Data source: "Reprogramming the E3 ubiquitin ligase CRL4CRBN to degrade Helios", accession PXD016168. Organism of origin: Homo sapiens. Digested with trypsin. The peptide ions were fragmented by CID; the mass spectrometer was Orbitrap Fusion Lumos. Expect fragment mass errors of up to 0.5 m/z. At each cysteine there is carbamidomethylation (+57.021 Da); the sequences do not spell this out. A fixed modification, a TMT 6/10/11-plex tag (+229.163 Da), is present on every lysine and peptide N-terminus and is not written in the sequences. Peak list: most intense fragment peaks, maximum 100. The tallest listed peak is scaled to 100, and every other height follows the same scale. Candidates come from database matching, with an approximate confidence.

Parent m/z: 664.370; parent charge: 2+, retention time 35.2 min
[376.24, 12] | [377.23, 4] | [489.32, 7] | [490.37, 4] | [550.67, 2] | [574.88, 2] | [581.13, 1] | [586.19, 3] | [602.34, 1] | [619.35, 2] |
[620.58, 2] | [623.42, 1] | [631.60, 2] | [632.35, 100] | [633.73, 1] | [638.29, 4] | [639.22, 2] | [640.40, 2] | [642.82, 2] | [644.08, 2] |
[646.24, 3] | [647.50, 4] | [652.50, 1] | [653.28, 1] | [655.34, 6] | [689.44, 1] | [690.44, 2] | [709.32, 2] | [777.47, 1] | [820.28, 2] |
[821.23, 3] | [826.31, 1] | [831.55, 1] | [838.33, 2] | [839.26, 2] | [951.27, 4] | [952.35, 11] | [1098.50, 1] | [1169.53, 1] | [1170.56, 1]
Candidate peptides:
1) PYESVM[Oxidation]K - toss-up, 55%
2) M[Oxidation]LESVM[Oxidation]K - long shot, 5%
More than one sequence is compatible with the scan.
Peak identities for the first candidate: {"y1": 376.24, "y1 isotope": 377.23, "b3": 619.35, "precursor-H2O++": 655.34, "b6": 952.35}